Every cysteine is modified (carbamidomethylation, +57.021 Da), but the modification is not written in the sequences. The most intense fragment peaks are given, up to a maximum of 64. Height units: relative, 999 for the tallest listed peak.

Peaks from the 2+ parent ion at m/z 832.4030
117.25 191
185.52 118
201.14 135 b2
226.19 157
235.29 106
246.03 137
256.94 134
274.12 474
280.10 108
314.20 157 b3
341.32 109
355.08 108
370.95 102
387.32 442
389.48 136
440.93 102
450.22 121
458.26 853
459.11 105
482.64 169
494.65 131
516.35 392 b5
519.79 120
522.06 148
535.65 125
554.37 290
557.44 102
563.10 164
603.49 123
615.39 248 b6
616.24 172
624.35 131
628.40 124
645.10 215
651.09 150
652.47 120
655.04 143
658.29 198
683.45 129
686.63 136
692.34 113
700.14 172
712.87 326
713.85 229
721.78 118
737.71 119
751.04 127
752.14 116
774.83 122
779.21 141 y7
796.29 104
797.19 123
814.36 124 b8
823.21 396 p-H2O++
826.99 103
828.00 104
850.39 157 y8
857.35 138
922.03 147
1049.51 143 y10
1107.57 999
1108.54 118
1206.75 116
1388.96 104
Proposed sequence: SLLMAVQAAGDTDTDR
Confidence in the match: 90%
Mass error: +1.9 ppm
Bond coverage: 6 of 15
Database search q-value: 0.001
Organism: Methylorubrum extorquens
Observed mass: 1662.791 Da
Order not shown by the fragments: S1-L2, M4-A5, Q7-A8, G10-R16

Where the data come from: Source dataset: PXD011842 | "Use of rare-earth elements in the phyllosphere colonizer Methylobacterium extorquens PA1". Organism(s): Methylorubrum extorquens PA1. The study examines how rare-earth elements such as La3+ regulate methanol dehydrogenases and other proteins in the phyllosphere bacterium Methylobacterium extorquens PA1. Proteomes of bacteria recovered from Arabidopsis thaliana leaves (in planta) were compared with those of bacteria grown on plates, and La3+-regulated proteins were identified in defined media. Sample details: strain: PA1; material: bacterial cells; setting: in planta (Arabidopsis thaliana phyllosphere). Digest: trypsin. Setup: Orbitrap Fusion, HCD. Fragment tolerance: 0.5 m/z.